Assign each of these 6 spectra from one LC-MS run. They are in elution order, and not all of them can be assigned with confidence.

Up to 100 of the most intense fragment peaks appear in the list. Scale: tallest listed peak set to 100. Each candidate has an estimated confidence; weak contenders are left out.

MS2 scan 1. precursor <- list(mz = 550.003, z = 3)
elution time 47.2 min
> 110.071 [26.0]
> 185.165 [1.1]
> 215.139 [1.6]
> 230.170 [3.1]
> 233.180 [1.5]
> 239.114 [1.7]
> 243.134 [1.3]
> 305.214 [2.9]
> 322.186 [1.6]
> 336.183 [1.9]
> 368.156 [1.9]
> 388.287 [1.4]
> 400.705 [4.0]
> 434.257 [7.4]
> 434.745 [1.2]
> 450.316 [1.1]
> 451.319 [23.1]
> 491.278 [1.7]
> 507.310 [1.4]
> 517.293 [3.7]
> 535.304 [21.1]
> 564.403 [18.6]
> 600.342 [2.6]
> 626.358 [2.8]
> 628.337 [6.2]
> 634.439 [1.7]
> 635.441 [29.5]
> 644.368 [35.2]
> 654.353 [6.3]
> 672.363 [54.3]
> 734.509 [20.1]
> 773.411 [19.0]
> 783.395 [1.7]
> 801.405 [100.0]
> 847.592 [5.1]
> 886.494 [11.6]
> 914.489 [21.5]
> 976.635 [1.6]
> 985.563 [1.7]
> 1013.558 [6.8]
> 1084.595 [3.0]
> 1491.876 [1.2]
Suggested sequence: [TMTpro]-ETHEIVALK[TMTpro]
Chance of being right: 0.50
Close rivals: [TMTpro]-ETHEIVAIK[TMTpro] (confidence 0.50)
Peak assignments (top candidate):
801.405 → b4
672.363 → b3
644.368 → a3
635.441 → y3
110.071 → imm(H)
451.319 → y1
914.489 → b5
535.304 → b2
734.509 → y4
773.411 → a4
564.403 → y2
886.494 → a5
434.257 → b1
1013.558 → b6
654.353 → b3-H2O
847.592 → y5
517.293 → b2-H2O
1084.595 → b7
305.214 → tag ion
368.156 → THE internal
239.114 → TH internal
985.563 → a6
783.395 → b4-H2O
976.635 → y6
215.139 → EI-CO internal
507.310 → a2
243.134 → EI internal

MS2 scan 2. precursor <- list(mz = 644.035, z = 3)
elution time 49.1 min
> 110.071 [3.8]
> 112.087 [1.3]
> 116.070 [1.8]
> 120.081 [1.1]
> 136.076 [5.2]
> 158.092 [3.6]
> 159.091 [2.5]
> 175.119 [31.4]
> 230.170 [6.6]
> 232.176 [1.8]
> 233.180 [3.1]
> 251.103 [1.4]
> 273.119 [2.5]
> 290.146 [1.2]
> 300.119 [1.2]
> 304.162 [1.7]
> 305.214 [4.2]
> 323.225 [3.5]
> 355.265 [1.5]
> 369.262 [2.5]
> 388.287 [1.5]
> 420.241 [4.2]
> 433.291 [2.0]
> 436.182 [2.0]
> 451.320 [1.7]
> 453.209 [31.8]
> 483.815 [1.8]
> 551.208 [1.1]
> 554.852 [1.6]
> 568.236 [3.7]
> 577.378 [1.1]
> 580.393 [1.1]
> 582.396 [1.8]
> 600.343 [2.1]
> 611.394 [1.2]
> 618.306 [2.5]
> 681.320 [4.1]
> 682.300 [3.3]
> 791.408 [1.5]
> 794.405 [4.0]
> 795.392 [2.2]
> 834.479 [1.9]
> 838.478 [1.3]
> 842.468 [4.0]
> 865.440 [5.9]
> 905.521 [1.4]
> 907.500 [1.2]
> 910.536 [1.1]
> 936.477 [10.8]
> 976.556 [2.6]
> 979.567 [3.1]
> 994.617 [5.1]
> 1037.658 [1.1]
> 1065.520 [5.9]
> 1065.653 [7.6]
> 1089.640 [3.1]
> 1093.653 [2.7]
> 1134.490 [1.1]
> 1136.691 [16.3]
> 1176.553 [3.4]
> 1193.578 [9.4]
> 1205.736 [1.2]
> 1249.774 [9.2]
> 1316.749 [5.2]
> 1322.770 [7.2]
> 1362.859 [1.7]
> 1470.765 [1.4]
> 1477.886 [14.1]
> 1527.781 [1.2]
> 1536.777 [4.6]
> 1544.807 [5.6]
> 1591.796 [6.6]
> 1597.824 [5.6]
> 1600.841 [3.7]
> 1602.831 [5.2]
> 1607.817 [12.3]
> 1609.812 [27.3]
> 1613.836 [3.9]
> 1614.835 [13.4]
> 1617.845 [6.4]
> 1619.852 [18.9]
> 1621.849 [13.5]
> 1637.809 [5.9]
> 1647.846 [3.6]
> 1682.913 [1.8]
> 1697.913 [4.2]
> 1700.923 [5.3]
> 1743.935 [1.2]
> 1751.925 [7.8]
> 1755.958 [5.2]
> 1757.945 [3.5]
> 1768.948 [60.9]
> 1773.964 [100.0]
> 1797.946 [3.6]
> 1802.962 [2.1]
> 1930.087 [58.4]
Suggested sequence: [TMTpro]-K[TMTpro]QEAAILDYDR
Chance of being right: 0.99
Peak assignments:
1930.087 → prec
453.209 → y3
175.119 → y1
1136.691 → b5
1477.886 → b8
936.477 → y8
1193.578 → y10
1249.774 → b6
1065.653 → b4
865.440 → y7
1065.520 → y9
136.076 → imm(Y)
994.617 → b3
305.214 → tag ion
681.320 → y5
794.405 → y6
568.236 → y4
158.092 → y1-NH3
1176.553 → y10-NH3
273.119 → y2-NH3
369.262 → b1++
433.291 → b2++
436.182 → y3-NH3
1362.859 → b7
112.087 → imm(R-NH3)
290.146 → y2
1037.658 → a4
551.208 → y4-NH3

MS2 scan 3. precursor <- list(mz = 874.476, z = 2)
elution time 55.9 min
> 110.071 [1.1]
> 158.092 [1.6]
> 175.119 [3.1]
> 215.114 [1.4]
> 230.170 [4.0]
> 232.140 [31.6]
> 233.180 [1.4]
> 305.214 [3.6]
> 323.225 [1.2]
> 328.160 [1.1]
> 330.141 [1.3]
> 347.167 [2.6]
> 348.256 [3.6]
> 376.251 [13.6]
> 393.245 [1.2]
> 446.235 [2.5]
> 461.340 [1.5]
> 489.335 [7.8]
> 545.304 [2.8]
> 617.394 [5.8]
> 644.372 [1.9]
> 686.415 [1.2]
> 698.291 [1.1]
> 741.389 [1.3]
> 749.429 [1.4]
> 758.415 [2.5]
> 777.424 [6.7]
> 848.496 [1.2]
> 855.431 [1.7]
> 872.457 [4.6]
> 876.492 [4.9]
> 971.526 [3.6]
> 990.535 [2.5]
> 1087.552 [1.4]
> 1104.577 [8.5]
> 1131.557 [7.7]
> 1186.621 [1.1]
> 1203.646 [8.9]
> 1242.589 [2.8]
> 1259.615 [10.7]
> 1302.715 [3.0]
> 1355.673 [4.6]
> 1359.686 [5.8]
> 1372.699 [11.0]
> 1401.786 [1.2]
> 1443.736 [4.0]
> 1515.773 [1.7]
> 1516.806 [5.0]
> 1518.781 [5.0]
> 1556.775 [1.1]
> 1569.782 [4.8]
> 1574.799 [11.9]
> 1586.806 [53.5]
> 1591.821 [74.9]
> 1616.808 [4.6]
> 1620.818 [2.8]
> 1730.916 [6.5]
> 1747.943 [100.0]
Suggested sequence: [TMTpro]-AIQC[Carbamidomethyl]VNNVVVDGR
Chance of being right: 0.99
Peak assignments:
1747.943 → prec
232.140 → y2
376.251 → b1
1372.699 → y12
1259.615 → y11
1203.646 → b8
1104.577 → b7
489.335 → b2
1131.557 → y10
777.424 → b4
617.394 → b3
1516.806 → b11
876.492 → b5
872.457 → y8
1355.673 → y12-NH3
971.526 → y9
305.214 → tag ion
348.256 → a1
175.119 → y1
1302.715 → b9
1242.589 → y11-NH3
545.304 → y5
347.167 → y3
446.235 → y4
990.535 → b6
758.415 → y7
644.372 → y6
855.431 → y8-NH3
158.092 → y1-NH3
461.340 → a2
1087.552 → b7-NH3
749.429 → a4
215.114 → y2-NH3
330.141 → y3-NH3
741.389 → y7-NH3
848.496 → a5
1401.786 → b10
328.160 → VNN internal
1186.621 → b8-NH3

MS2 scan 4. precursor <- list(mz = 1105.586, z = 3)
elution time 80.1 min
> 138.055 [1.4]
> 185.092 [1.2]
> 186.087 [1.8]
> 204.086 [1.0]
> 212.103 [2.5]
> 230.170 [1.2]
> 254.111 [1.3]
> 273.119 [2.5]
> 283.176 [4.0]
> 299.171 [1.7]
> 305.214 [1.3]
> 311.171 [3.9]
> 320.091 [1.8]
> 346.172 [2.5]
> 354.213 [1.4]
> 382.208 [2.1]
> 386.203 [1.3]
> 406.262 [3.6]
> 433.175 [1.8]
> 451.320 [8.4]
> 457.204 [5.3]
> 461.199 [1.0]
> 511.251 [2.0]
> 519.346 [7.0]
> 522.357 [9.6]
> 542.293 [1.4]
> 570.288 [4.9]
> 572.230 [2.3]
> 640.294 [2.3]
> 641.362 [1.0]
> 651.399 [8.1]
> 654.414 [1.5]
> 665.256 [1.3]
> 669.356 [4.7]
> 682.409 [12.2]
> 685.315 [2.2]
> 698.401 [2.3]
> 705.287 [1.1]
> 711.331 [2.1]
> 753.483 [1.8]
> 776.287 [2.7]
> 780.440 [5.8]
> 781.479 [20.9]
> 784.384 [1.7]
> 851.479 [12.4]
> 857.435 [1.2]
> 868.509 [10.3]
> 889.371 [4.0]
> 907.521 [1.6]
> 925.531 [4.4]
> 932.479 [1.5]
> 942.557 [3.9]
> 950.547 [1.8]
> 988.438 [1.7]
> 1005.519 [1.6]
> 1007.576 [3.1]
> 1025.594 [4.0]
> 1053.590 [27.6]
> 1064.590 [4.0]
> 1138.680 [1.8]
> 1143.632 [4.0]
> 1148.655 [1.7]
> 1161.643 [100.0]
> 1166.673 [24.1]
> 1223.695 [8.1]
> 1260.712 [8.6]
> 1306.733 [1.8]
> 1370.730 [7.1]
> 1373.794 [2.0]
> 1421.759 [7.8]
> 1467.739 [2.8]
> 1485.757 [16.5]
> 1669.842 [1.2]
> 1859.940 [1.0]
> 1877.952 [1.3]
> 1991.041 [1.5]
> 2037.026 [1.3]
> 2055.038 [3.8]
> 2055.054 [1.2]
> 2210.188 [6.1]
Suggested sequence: [TMTpro]-TIYVSGQIGM[Oxidation]DPSSGQLVPGGVAEEAK[TMTpro]
Chance of being right: 0.99
Peak assignments:
1161.643 → y9
1053.590 → b7
1166.673 → b8
781.479 → b4
1485.757 → b11
851.479 → y5
682.409 → b3
868.509 → b5
522.357 → y2
1260.712 → y10
451.320 → y1
651.399 → y3
1223.695 → b9
1421.759 → b11-CH4SO
1370.730 → b10
519.346 → b2
780.440 → y4
457.204 → PSSGQ internal
570.288 → PSSGQL internal
925.531 → b6
1143.632 → y9-H2O
1025.594 → a7
1064.590 → y8
311.171 → VPGG internal
2055.038 → b17
406.262 → b1
1007.576 → y7
1467.739 → b11-H2O
273.119 → SGQ internal
212.103 → PGG internal
382.208 → y4-NH3++
1373.794 → y11
511.251 → PGGVAE internal
320.091 → GM[Oxidation]D internal
950.547 → y6
433.175 → IGM[Oxidation]D internal
186.087 → GQ internal
1306.733 → b10-CH4SO
753.483 → a4
1138.680 → a8
1148.655 → b8-H2O
299.171 → GQI internal
907.521 → b6-H2O
654.414 → a3
1991.041 → b17-CH4SO
386.203 → SGQI internal
305.214 → tag ion
2037.026 → b17-H2O
1877.952 → b16-CH4SO
1669.842 → b13
185.092 → PS internal

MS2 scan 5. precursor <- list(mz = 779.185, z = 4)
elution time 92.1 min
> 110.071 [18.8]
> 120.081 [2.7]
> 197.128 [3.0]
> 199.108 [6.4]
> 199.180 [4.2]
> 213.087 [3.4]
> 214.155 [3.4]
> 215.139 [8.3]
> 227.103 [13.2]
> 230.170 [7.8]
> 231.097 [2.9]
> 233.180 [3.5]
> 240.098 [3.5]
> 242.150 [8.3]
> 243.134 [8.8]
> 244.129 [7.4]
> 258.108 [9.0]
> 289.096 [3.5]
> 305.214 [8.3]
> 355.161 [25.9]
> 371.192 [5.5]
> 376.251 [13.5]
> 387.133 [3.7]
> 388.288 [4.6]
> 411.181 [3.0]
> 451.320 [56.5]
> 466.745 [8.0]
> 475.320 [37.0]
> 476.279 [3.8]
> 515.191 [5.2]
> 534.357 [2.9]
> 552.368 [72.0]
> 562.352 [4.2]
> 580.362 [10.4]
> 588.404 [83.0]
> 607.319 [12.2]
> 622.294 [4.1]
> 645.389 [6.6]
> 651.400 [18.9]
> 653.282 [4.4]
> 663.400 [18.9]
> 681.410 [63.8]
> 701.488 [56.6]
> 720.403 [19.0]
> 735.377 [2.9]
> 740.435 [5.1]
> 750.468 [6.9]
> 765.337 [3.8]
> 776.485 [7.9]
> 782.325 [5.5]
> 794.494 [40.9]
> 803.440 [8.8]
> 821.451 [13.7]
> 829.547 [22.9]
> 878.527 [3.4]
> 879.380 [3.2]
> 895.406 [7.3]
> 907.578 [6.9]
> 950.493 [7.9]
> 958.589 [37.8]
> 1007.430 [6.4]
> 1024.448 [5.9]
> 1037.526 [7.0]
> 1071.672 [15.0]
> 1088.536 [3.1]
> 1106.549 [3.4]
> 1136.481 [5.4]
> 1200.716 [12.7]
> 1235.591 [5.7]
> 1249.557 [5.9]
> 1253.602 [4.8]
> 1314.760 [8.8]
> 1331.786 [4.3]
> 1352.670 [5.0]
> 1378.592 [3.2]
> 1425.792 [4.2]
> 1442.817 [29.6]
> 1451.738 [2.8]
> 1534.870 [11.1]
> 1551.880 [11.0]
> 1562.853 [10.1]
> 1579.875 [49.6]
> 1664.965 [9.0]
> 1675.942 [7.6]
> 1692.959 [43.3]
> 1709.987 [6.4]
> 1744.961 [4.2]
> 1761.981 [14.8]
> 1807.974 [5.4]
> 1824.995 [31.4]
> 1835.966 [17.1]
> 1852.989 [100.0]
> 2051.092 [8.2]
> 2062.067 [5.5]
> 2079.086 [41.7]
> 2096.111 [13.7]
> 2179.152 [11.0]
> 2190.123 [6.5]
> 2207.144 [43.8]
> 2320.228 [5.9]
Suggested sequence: [TMTpro]-AVIIQELENQHLC[Carbamidomethyl]PEQILETK[TMTpro]
Chance of being right: 0.99
Peak assignments:
1852.989 → b13
588.404 → b3
552.368 → y2
681.410 → y3
701.488 → b4
451.320 → y1
1579.875 → b11
2207.144 → b16
1692.959 → b12
2079.086 → b15
794.494 → y4
958.589 → b6
475.320 → b2
1824.995 → a13
1442.817 → b10
355.161 → PEQ internal
829.547 → b5
663.400 → y3-H2O
110.071 → imm(H)
1835.966 → b13-NH3
1071.672 → b7
376.251 → b1
227.103 → PE internal
1200.716 → b8
2179.152 → a16
1551.880 → a11
1562.853 → b11-NH3
258.108 → QE internal
1664.965 → a12
243.134 → EL internal
1314.760 → b9
215.139 → EL-CO internal
242.150 → IQ internal
305.214 → tag ion
2051.092 → a15
776.485 → y4-H2O
1675.942 → b12-NH3
907.578 → y5
2190.123 → b16-NH3
199.108 → PE-CO internal
2320.228 → b17
371.192 → IQE internal
2062.067 → b15-NH3
515.191 → C[Carbamidomethyl]PEQ internal
1425.792 → b10-NH3
387.133 → C[Carbamidomethyl]PE internal
240.098 → QE-H2O internal
214.155 → IQ-CO internal
213.087 → ET-H2O internal
411.181 → HLC[Carbamidomethyl] internal
231.097 → ET internal
534.357 → y2-H2O

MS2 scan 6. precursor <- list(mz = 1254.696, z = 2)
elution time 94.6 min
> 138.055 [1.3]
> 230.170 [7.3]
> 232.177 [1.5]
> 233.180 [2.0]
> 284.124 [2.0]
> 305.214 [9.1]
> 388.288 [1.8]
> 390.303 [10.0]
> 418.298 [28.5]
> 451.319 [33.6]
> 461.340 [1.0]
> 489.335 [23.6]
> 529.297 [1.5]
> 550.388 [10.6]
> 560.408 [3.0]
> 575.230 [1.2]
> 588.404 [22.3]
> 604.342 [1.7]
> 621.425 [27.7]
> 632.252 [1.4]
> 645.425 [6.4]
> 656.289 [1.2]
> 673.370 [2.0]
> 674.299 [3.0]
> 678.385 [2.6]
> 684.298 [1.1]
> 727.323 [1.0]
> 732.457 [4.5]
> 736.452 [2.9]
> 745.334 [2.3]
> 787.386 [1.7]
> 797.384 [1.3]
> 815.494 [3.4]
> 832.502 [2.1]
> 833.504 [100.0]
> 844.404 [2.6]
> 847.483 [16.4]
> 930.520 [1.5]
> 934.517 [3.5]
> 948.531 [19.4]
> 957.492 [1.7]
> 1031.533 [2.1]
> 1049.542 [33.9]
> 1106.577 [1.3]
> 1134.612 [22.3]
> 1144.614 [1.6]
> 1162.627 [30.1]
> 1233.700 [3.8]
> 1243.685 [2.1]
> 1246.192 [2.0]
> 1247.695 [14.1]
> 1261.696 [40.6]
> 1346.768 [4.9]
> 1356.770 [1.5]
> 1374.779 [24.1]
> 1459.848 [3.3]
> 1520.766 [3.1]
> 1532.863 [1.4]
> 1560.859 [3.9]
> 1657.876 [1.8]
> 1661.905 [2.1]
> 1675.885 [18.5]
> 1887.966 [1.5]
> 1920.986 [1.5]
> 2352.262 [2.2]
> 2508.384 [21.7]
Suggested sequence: [TMTpro]-IAVGSDSDLVIWDPDAVK[TMTpro]
Chance of being right: 0.99
Peak assignments:
833.504 → y5
1261.696 → b10
1049.542 → b8
451.319 → y1
1162.627 → b9
418.298 → b1
621.425 → y3
1374.779 → b11
489.335 → b2
1134.612 → y7
588.404 → b3
2508.384 → prec
948.531 → y6
1675.885 → b13
847.483 → b6
1247.695 → y8
550.388 → y2
390.303 → a1
305.214 → tag ion
645.425 → b4
1346.768 → y9
732.457 → b5
1560.859 → b12
1233.700 → a10
934.517 → b7
815.494 → y5-H2O
1459.848 → y10
560.408 → a3
736.452 → y4
1031.533 → b8-H2O
1661.905 → y12
1243.685 → b10-H2O
1246.192 → prec-NH3++
284.124 → PDA internal
1657.876 → b13-H2O
1144.614 → b9-H2O
1887.966 → b15
1356.770 → b11-H2O
1920.986 → y15
930.520 → y6-H2O
1532.863 → a12
461.340 → a2

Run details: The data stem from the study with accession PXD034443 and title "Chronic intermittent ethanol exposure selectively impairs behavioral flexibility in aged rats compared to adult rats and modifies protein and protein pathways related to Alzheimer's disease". The specimen is from Rattus norvegicus. Sample conditions: material: hippocampus; time: young adult (8 weeks old at start); tmt mix: ethanol gavage and water gavage rats; fraction: 24. Digestion protease: trypsin. MS/MS acquired on Q Exactive HF.